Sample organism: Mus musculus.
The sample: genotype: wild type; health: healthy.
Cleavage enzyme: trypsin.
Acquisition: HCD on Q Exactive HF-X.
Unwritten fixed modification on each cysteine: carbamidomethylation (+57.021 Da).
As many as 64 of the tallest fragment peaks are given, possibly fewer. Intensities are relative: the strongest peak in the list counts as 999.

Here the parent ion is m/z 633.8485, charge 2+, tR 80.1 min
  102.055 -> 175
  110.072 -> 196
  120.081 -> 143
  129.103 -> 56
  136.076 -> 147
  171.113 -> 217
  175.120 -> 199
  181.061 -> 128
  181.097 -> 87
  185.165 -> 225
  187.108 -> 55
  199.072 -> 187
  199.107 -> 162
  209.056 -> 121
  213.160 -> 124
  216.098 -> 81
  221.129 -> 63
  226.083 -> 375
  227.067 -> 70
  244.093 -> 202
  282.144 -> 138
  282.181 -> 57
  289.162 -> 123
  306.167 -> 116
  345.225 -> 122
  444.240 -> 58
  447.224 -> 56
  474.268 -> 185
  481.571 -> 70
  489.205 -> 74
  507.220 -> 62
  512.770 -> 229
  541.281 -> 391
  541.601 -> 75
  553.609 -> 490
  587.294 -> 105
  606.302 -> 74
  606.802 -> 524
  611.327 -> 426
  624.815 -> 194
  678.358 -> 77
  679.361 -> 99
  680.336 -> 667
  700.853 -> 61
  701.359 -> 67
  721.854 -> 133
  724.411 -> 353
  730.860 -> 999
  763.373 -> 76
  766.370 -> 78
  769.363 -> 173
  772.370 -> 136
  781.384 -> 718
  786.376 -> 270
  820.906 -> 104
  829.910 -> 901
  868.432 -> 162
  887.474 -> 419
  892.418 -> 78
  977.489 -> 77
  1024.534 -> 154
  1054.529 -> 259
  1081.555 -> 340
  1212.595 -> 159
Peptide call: LVSVVYASWSR
Reliability: 0.90
Next best: none
Modifications: none; Theoretical neutral mass: 1265.6768 Da; Bond coverage: 5 of 10; Source protein: Beta-1,3-galactosyl-O-glycosyl-glycoprotein beta-1,6-N-acetylglucosaminyltransferase 3 (Gcnt3, Q5JCT0); Location: 192-202; Protein's organism: Mus musculus; Neutral mass: 1265.682 Da
Ions assigned: 175.120: y1 | 606.302: y5 | 769.363: y6 | 868.432: y7 | 1054.529: y9 | 213.160: b2 | 282.181: b3-H2O | 185.165: a2 | 136.076: imm. Y
Probably co-isolated: ENPTTFMGHYLHEVAR [z=3] - 244.093: b2 | 345.225: y3 | 474.268: y4 | 611.327: y5 | 724.411: y6 | 887.474: y7 | 1024.534: y8 | 1081.555: y9 | 1212.595: y10